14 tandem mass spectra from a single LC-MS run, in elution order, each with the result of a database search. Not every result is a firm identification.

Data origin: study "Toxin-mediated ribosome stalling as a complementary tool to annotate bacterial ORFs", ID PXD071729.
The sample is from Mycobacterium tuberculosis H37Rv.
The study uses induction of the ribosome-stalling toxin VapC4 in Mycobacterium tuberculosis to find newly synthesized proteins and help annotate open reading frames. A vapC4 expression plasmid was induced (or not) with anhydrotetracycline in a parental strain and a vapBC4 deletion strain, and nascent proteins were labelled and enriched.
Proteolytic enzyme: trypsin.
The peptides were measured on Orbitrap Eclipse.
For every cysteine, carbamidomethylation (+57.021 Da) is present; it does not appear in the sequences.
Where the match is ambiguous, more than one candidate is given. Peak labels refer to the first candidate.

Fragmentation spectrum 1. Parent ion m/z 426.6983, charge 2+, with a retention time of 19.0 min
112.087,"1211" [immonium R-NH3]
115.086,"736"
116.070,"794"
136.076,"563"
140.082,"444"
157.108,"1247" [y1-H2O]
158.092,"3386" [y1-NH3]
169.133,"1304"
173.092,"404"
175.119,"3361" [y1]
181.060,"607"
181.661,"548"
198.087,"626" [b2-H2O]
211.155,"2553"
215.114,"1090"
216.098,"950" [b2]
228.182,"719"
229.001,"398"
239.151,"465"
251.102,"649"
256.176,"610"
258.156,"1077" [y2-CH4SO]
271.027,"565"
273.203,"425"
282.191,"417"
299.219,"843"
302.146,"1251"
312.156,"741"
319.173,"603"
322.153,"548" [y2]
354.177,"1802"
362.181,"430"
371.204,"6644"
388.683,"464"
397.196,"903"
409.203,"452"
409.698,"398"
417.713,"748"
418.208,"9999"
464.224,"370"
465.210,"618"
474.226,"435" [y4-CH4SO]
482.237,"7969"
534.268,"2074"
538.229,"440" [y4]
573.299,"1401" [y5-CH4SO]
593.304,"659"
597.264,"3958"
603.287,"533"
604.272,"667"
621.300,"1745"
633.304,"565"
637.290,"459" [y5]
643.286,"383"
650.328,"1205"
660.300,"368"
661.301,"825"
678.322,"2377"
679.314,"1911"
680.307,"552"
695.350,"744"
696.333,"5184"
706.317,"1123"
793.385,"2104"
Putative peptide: SQVTDM[+15.9949]R
Confidence: highly likely, 85%
Other candidates: none of these [less likely, 15%]
Error: +1.6 ppm
Matched intensity: 17%
Taxon: Mycobacterium tuberculosis
Precursor neutral mass: 851.382 Da
Further peaks fit a co-eluting peptide: RVDYSGR (2+, m/z 426.72): b2 256.18, y3 319.17, b3 371.20, y4 482.24, b4 534.27, y5 597.26, b5 621.30, b6 678.32, y6 696.33

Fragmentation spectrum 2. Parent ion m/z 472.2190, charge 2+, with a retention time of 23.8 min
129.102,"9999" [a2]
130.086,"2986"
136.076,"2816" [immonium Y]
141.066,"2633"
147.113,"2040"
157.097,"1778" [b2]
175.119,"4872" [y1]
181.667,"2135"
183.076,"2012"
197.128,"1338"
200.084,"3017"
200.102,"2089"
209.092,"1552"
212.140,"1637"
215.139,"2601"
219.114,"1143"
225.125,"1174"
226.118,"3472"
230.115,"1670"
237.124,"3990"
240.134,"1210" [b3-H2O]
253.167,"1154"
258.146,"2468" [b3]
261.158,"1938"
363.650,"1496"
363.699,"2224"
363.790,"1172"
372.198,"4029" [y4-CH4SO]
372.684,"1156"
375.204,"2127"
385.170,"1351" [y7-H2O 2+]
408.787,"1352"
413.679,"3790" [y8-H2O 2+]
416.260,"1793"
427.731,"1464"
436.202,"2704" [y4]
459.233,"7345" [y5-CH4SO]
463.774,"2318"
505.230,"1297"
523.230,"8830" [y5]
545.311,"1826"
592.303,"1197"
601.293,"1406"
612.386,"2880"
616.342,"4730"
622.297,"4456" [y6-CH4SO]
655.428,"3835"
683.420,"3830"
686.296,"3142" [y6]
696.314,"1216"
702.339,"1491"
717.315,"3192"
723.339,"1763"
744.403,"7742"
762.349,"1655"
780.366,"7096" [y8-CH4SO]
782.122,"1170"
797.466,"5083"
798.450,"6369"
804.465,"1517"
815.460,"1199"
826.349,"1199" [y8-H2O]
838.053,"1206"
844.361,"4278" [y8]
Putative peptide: VGTYSGGM[+15.9949]R
Confidence: almost certain, 99%
Error: +0.6 ppm
Matched intensity: 40%
Taxon: Mycobacterium tuberculosis
Precursor neutral mass: 942.423 Da

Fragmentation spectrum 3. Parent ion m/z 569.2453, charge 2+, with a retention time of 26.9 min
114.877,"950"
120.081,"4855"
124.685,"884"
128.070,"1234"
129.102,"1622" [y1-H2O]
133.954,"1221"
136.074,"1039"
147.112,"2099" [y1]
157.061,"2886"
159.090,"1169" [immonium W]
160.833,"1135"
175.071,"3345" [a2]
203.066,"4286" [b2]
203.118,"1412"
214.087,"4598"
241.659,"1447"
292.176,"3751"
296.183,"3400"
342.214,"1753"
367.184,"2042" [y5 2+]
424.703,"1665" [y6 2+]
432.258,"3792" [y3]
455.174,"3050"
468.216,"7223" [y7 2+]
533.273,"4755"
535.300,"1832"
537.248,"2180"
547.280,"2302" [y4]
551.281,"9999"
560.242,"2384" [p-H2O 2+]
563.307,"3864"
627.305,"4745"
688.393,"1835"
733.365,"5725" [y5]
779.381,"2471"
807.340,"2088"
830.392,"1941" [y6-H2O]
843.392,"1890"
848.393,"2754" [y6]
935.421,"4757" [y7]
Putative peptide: SDSDWDREK
Confidence: almost certain, 99%
Error: +2.3 ppm
Matched intensity: 40%
Taxon: Mycobacterium tuberculosis
Precursor neutral mass: 1136.476 Da

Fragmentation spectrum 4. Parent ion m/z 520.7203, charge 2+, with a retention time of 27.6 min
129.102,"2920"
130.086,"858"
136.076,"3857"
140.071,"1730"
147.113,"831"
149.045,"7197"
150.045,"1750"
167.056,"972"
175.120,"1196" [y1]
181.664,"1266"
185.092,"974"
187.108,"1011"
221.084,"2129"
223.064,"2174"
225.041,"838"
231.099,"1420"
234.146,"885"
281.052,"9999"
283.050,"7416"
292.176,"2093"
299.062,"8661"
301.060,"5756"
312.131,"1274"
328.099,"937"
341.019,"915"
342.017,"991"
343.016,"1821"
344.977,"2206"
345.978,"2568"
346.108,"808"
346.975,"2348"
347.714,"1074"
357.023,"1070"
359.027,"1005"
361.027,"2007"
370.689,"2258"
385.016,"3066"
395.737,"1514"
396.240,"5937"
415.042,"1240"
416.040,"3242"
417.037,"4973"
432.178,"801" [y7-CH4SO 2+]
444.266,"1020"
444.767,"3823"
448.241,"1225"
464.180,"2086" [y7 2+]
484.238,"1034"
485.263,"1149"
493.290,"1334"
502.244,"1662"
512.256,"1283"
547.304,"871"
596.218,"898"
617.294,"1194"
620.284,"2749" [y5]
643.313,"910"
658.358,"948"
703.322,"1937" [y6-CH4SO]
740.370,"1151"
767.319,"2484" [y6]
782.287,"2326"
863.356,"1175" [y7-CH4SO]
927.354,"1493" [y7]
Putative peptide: ICM[+15.9949]GCEVR
Confidence: highly likely, 90%
Error: +1.1 ppm
Matched intensity: 10%
Taxon: Mycobacterium tuberculosis
Precursor neutral mass: 1039.426 Da

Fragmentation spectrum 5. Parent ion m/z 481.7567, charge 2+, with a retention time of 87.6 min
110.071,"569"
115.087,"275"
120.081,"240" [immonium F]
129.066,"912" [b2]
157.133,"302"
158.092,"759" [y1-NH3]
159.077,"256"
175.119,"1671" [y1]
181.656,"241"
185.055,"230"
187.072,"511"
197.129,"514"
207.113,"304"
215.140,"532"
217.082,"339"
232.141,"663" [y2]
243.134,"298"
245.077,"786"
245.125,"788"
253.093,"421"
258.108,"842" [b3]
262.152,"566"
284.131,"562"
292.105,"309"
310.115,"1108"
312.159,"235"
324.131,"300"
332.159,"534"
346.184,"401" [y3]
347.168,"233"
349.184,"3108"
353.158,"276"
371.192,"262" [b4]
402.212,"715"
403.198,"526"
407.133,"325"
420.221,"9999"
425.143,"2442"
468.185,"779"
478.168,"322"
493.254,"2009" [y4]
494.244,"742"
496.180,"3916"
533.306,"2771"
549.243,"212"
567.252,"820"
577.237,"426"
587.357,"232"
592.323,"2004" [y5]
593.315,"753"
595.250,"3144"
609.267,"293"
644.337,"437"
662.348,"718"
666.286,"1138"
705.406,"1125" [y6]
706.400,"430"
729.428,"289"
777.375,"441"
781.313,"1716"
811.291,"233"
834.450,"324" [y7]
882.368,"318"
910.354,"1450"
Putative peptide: GAELVFNGR
Confidence: almost certain, 99%
Error: +0.7 ppm
Matched intensity: 19%
Taxon: Mycobacterium tuberculosis
Precursor neutral mass: 961.499 Da
Further peaks fit a co-eluting peptide: DGHDAVADEIASSR (3+, m/z 481.56): y2 262.15, b3 310.12, y3 349.18, y4 420.22, b4 425.14, b5 496.18, y5 533.31, b6 595.25, y6 662.35, b7 666.29, y7 777.38, b8 781.31, b9 910.35

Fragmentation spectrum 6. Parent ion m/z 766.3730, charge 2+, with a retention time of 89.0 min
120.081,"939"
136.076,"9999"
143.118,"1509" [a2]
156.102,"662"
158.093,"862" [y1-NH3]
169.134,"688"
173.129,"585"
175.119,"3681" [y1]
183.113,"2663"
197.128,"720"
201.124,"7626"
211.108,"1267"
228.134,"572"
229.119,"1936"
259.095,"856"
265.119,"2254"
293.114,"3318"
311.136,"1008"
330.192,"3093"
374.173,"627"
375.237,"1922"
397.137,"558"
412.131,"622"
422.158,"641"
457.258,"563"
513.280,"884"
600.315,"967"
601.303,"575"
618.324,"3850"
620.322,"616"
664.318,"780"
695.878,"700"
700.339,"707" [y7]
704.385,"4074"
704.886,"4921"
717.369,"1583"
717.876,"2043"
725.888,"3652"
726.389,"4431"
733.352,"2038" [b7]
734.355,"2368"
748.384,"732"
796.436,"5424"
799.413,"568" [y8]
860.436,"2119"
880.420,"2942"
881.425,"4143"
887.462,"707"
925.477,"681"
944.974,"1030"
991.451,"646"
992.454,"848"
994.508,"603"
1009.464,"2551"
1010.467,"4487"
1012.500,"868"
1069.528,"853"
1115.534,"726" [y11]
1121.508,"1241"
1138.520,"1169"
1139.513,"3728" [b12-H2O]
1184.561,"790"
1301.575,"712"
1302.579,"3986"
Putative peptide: VAVM[+15.9949]GCVVNGPGEAR
Confidence: highly likely, 90%
Error: +2.1 ppm
Matched intensity: 11%
Taxon: Mycobacterium tuberculosis
Precursor neutral mass: 1530.731 Da
Further peaks fit a co-eluting peptide: EVYEEFDNESLR (2+, m/z 765.34): b2 229.12, y3 375.24, y5 618.32, y7 880.42, y8 1009.46, y10 1301.58

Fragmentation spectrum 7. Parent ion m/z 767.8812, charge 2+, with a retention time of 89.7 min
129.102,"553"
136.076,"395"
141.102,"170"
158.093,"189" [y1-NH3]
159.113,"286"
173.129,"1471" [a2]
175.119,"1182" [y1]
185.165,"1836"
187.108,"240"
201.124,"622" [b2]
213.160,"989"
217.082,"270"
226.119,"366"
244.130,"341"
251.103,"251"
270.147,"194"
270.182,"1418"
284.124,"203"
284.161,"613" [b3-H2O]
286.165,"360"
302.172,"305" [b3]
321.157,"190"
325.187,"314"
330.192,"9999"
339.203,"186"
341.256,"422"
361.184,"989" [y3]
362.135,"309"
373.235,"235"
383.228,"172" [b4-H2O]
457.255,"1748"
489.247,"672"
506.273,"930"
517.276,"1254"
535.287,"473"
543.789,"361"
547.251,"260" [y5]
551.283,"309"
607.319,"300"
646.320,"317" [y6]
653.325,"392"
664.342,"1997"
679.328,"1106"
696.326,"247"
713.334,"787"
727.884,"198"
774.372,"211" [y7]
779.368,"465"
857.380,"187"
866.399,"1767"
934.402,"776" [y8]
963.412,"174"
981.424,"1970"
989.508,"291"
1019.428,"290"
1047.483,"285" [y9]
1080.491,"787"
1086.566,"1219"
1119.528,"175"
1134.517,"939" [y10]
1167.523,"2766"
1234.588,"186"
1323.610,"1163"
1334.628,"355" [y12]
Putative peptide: TVTVSICQVADGER
Confidence: almost certain, 99%
Error: +1.4 ppm
Matched intensity: 17%
Taxon: Mycobacterium tuberculosis
Precursor neutral mass: 1533.748 Da
Further peaks fit a co-eluting peptide: LVGVSVDSDGTPAYR (2+, m/z 768.39): b2 213.16, b3 270.18, y4 506.27, y5 607.32, y6 664.34, y7 779.37, y8 866.40, y9 981.42, y10 1080.49, y11 1167.52

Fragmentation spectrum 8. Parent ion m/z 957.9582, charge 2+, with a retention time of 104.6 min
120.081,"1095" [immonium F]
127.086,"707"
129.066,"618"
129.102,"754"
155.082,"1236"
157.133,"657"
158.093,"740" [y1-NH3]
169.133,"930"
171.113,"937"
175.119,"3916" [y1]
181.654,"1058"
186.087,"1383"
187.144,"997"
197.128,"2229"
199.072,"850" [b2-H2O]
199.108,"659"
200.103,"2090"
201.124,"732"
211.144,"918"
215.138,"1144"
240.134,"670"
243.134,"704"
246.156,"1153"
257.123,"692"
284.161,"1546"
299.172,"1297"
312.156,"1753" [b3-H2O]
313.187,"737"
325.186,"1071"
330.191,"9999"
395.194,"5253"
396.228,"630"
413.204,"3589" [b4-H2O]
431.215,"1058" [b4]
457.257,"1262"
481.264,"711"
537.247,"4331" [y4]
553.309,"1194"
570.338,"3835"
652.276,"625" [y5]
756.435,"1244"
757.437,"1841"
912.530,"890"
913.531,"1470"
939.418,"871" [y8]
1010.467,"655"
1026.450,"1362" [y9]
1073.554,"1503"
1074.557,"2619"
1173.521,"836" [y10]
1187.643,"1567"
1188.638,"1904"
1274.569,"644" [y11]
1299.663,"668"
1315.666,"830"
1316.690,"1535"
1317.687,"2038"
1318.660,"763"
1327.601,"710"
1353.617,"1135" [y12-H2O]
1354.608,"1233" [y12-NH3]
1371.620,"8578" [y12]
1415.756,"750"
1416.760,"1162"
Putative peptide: ESLTIPTFSSSLDCTTR
Confidence: almost certain, 99%
Error: -1.2 ppm
Matched intensity: 32%
Taxon: Mycobacterium tuberculosis
Precursor neutral mass: 1913.902 Da

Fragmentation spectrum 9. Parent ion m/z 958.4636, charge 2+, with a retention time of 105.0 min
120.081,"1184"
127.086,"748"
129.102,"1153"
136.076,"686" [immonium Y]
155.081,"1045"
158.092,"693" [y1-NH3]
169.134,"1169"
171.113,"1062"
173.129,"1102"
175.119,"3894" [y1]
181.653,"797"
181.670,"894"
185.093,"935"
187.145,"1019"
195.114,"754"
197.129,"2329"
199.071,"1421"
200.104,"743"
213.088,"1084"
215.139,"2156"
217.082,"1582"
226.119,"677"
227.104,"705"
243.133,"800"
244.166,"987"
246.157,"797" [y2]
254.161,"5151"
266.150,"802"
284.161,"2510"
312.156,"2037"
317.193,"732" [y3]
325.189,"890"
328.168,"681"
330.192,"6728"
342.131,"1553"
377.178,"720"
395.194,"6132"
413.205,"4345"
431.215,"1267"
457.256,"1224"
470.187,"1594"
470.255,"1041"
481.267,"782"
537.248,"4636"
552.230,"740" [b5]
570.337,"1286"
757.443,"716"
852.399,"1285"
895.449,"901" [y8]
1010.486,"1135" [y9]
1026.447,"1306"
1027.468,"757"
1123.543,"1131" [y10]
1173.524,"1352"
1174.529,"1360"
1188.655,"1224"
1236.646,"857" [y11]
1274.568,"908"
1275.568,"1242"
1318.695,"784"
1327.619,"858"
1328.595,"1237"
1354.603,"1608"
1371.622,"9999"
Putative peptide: [-17.0265]-QVPDEQLLDACYAIAAR
Confidence: highly likely, 90%
Error: -1.0 ppm
Matched intensity: 11%
Taxon: Mycobacterium tuberculosis
Precursor neutral mass: 1914.913 Da
Further peaks fit a co-eluting peptide: ESLTIPTFSSSLDCTTR (2+, m/z 957.96): b2 217.08, b4 431.22, y4 537.25, y9 1026.45, y10 1173.52, y11 1274.57, y12 1371.62

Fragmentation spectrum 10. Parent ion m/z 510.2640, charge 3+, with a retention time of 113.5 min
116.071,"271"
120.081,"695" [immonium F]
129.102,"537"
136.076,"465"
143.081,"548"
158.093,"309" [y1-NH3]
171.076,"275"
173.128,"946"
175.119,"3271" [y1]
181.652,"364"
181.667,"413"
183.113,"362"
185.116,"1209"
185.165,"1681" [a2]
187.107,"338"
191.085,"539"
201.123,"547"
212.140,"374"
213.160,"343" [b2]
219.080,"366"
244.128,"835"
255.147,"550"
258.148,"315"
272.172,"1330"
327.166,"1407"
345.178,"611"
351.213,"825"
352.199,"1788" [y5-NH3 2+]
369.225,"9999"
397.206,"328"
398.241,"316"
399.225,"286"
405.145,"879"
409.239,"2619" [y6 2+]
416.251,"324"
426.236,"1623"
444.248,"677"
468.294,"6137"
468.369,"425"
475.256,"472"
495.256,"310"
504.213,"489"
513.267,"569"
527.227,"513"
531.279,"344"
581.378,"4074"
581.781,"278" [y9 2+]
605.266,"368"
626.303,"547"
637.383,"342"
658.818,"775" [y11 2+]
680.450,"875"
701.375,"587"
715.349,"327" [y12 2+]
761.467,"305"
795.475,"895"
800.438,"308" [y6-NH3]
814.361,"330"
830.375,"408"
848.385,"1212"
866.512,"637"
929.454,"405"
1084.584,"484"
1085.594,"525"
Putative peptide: VIGPDDDPEFLRR
Confidence: highly likely, 90%
Error: +1.3 ppm
Matched intensity: 20%
Taxon: Mycobacterium tuberculosis
Precursor neutral mass: 1527.770 Da
Further peaks fit a co-eluting peptide: SGVTVSMADVLVPPR (3+, m/z 509.95): b3 244.13, y2 272.17, b4 345.18, y3 369.23, b5 444.25, y4 468.29, b6 531.28, y5 581.38, y6 680.45, y7 795.48, b9 848.39, y8 866.51, y10 1084.58

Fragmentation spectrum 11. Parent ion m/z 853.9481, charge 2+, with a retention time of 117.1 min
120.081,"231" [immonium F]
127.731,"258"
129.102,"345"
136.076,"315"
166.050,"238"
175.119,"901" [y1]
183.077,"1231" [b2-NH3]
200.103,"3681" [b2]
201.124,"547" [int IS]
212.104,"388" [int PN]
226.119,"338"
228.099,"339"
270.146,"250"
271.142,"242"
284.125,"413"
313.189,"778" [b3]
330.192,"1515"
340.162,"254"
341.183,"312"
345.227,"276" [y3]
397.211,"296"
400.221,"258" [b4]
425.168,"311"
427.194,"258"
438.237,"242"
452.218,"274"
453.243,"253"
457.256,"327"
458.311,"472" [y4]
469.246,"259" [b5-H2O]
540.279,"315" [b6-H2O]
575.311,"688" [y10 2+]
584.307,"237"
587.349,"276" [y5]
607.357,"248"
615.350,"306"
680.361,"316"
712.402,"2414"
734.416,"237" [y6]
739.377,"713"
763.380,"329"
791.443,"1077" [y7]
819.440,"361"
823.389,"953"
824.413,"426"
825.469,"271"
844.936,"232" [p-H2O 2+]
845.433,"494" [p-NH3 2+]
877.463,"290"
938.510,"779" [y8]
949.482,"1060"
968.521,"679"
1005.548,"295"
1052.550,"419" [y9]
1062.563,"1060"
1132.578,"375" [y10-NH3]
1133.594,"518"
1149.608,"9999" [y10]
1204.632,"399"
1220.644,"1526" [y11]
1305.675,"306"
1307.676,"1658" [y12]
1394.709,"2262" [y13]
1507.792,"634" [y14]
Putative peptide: AQISSAPNFGFELAVR
Confidence: almost certain, 99%
Error: +1.7 ppm
Matched intensity: 63%
Taxon: Mycobacterium tuberculosis
Precursor neutral mass: 1705.882 Da

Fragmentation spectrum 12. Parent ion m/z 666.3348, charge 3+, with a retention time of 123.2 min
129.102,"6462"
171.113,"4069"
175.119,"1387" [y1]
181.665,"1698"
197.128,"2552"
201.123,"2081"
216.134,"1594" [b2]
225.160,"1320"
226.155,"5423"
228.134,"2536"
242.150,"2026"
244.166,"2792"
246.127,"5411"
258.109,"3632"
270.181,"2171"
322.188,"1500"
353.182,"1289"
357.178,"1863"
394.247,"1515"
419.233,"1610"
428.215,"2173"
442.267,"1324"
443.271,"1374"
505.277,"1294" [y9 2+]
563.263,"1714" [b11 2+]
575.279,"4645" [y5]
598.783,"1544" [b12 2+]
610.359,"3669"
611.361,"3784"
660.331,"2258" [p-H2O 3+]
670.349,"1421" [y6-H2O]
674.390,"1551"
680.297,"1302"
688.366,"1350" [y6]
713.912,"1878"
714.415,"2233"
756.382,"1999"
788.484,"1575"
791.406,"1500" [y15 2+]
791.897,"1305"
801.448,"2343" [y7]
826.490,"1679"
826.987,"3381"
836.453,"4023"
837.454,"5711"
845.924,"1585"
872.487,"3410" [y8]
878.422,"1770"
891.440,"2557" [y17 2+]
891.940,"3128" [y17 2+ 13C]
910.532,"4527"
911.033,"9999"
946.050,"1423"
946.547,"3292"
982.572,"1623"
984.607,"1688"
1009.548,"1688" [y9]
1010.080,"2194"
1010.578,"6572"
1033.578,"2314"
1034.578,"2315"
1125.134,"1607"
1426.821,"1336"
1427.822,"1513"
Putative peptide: SKAEAGDTDIHALLPESSR
Confidence: highly likely, 90%
Error: -1.8 ppm
Matched intensity: 19%
Taxon: Mycobacterium tuberculosis
Precursor neutral mass: 1995.983 Da
Further peaks fit a co-eluting peptide: IGVAADIGAAPAPKPAPKPVPEPAPTPK (4+, m/z 665.13): b2 171.11, y2 244.17, b3 270.18, y4 442.27, y6 610.36, y8 836.45

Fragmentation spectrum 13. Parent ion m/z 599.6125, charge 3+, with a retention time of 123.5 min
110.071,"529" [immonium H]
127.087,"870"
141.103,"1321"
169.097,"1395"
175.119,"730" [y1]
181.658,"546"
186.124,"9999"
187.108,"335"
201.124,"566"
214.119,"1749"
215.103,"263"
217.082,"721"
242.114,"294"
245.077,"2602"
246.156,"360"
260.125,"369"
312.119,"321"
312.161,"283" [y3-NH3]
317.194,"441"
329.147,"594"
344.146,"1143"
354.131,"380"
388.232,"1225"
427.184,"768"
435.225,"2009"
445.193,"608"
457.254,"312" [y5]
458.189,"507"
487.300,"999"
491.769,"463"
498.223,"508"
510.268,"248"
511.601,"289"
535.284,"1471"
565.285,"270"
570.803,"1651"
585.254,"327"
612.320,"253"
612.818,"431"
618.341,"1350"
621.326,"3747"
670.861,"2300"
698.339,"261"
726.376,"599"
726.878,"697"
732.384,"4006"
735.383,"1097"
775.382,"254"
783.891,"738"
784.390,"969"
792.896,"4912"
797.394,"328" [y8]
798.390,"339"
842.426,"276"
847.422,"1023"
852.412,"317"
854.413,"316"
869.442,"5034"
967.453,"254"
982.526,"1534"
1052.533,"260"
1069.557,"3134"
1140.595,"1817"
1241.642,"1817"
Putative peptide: QMHMDPFLPNEGAPGR
Confidence: about even, 60%
Other candidates: none of these [about even, 40%]
Precursor neutral mass: 1795.816 Da
Further peaks fit a co-eluting peptide: NVDEVTASLHNMVAAAR (3+, m/z 599.97): b2 214.12, y2 246.16, y3 317.19, b3 329.15, y4 388.23, b4 458.19, y5 487.30, y6 618.34, y7 732.38, y8 869.44, y9 982.53, y10 1069.56, y11 1140.60, y12 1241.64

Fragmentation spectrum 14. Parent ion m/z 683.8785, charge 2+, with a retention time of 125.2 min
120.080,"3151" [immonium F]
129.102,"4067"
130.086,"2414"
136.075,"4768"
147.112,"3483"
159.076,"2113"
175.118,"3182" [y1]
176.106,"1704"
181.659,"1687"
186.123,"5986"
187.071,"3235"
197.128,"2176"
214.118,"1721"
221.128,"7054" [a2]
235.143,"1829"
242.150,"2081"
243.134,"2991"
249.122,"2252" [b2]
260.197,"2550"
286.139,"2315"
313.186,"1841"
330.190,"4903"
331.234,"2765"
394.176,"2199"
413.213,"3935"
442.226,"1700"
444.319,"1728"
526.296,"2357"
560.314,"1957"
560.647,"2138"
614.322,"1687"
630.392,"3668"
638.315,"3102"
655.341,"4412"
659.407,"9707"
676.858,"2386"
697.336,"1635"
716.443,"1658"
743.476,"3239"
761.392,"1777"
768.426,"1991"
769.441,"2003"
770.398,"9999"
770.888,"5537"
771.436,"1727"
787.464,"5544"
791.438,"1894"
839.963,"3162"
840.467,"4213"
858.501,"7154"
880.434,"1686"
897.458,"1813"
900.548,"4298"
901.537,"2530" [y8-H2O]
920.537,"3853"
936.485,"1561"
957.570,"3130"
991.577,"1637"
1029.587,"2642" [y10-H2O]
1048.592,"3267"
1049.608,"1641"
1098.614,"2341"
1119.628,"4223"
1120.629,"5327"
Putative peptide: TFAGAGFTNLLVR
Confidence: about even, 60%
Other candidates: none of these [about even, 40%]
Precursor neutral mass: 1365.742 Da